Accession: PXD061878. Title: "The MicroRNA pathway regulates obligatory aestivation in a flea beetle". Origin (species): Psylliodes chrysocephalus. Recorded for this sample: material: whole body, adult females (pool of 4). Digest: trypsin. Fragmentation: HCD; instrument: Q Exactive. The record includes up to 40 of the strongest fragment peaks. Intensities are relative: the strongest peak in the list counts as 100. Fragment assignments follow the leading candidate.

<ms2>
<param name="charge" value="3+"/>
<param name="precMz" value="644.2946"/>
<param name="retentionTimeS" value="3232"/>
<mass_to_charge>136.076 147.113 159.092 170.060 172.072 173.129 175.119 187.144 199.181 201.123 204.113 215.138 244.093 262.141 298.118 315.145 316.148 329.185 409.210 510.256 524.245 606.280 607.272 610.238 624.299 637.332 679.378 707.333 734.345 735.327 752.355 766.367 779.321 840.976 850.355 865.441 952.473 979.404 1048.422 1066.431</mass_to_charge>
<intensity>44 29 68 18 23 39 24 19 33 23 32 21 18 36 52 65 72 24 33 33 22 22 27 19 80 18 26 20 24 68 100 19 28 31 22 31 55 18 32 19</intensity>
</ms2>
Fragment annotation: 147.113 -> y1 +K, 262.141 -> y2 +D, 409.210 -> y3 +F, 510.256 -> y4 +T, 624.299 -> y5 +N, 752.355 -> y6 +Q, 865.441 -> y7 +L, 952.473 -> y8 +S, 244.093 -> b3 +AN(deam)G, 607.272 -> b6 +LSY, 779.321 -> b8 +DG, 850.355 -> b9 +A, 979.404 -> b10 +E, 1066.431 -> b11 +S, 734.345 -> y6-H2O, 735.327 -> y6-NH3, 1048.422 -> b11-H2O, 173.129 -> LS-CO internal, 201.123 -> LS internal, 136.076 -> immonium Y
Peptide call: AN(deam)GLSYDGAESLQNTFDK (95%)
Calculated monoisotopic mass: 1929.8592 Da
Mass error: +1.4 ppm
Matched intensity: 55%
Backbone bonds with an ion: 12 of 17
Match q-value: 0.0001
Order taken from the database: A1-G3, L4-Y6, D7-G8